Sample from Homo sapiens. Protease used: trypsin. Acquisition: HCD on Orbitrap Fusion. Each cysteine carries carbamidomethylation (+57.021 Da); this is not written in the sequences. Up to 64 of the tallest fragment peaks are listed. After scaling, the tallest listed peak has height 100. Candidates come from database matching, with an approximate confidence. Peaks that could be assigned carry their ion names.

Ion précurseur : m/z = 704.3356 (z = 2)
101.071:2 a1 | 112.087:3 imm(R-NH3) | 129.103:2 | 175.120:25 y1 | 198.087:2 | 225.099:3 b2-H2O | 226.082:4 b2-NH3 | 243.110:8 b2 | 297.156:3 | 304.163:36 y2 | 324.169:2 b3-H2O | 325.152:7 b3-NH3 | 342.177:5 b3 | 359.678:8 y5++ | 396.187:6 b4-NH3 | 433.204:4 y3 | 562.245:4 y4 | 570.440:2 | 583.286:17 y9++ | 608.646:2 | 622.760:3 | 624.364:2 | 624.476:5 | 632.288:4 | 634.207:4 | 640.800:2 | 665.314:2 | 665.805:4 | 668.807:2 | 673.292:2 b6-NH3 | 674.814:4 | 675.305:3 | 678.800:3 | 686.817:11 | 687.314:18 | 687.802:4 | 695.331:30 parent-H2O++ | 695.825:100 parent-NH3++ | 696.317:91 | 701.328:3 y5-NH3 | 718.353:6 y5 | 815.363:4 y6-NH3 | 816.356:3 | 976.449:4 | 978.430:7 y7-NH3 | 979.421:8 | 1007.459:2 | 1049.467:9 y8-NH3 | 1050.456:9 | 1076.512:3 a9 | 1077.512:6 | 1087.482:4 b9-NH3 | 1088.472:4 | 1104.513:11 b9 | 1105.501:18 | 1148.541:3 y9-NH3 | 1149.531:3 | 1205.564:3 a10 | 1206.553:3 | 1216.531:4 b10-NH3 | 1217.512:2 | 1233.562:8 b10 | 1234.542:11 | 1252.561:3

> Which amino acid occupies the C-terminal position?
Arginine (R).

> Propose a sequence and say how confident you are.
QNVAYNREEER 99%